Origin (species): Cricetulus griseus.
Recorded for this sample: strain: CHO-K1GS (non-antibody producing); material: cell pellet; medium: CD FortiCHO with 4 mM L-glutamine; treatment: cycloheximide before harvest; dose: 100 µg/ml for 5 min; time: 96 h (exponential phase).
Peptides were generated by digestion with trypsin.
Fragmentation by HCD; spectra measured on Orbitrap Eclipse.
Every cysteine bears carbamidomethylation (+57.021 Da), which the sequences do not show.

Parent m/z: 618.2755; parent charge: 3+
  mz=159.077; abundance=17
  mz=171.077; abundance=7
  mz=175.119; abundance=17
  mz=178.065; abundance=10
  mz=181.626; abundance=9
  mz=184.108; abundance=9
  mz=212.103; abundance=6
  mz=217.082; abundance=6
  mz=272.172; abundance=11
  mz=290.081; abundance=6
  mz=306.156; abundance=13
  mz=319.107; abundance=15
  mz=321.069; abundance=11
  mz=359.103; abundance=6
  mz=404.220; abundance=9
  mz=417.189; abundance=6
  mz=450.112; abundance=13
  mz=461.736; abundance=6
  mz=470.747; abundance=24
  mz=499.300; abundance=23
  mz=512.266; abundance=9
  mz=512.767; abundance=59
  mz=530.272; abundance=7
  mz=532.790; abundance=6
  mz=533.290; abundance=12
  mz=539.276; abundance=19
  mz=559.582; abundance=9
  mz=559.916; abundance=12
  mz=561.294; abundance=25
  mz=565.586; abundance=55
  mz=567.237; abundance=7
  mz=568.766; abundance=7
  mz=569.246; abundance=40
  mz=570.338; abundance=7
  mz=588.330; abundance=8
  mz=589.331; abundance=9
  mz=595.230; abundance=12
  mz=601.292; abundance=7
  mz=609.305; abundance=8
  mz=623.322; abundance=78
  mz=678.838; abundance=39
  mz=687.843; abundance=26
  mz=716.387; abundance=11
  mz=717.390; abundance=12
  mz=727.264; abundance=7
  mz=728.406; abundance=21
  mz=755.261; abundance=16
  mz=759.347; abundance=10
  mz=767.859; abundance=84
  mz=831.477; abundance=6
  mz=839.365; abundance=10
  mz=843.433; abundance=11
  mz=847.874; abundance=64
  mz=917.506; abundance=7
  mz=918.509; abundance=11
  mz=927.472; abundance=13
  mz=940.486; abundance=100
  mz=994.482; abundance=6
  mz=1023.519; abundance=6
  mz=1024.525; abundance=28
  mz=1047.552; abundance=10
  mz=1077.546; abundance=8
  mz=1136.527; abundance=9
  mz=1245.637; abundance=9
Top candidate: SACCEPAHPDGTAGPGIR
Certainty: near certain, 99%
Competing matches: none
PTMs: only the fixed ones
Chemical formula: C74H117N25O27S2
Precursor error: +2.9 ppm
Intensity explained: 61%
Backbone bonds with an ion: 11 of 17
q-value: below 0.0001
Neutral mass: 1851.805 Da
Residues the ladder does not order: S1-A2, P6-A7, G11-T12, G14-I17
Fragment ions:
175.12	y_1
499.30	y_5
570.34	y_6
728.41	y_8
843.43	y_9
940.49	y_10
470.75	y_10++
1077.55	y_11
539.28	y_11++
1245.64	y_13
623.32	y_13++
687.84	y_14++
767.86	y_15++
847.87	y_16++
565.59	y_16+++
159.08	b_2
319.11	b_3
530.27	y_11-H2O++
678.84	y_14-H2O++
759.35	y_15-NH3++
839.37	y_16-NH3++
212.10	internal GPG
290.08	internal CE
306.16	internal PAH
321.07	internal CC
450.11	internal CCE